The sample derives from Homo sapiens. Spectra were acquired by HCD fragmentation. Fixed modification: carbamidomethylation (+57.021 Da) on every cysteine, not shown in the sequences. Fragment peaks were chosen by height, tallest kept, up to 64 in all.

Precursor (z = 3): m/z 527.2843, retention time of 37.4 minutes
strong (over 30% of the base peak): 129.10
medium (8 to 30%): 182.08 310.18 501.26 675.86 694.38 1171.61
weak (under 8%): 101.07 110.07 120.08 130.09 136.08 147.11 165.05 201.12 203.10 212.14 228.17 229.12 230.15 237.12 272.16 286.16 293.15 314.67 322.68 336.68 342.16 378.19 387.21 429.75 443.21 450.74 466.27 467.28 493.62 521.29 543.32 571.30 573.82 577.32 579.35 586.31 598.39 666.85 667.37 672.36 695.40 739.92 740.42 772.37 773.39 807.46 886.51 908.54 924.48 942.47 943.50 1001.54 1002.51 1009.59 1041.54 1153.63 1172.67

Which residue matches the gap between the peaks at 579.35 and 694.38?
A difference of 115.03 is observed; it matches aspartate (D), residue mass 115.03.

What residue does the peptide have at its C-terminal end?
The residue is tyrosine (Y).

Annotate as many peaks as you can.
| m/z | ion |
|---|---|
| 110.07 | H immonium |
| 120.08 | F immonium |
| 136.08 | Y immonium |
| 182.08 | y_1 |
| 201.12 | int. ID-CO |
| 203.10 | int. TT |
| 212.14 | b_2-H2O |
| 228.17 | int. VK |
| 229.12 | int. ID |
| 230.15 | b_2 |
| 293.15 | y_2-NH3 |
| 310.18 | y_2 |
| 336.68 | b_6 2+ |
| 342.16 | int. GFH |
| 378.19 | b_7-H2O 2+ |
| 466.27 | y_4 |
| 501.26 | b_9 2+ |
| 521.29 | prec-H2O 3+ |
| 571.30 | b_5 |
| 579.35 | y_5 |
| 586.31 | b_11 2+ |
| 666.85 | y_12-H2O 2+ |
| 675.86 | y_12 2+ |
| 694.38 | y_6 |
| 773.39 | b_7 |
| 807.46 | y_7 |
| 1171.61 | b_11 |

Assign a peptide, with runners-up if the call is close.
TKGFHTTIDIGVKY
Conf.: almost certain

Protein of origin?
Calponin-3 (CNN3, Q15417), residues 131 to 144.

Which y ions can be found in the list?
y1, y2, y4, y5, y6, y7 and y12.

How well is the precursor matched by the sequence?
theoretical_mz=527.2875; error=-6.0 ppm.

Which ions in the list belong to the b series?
b2, b5, b6, b7, b9 and b11.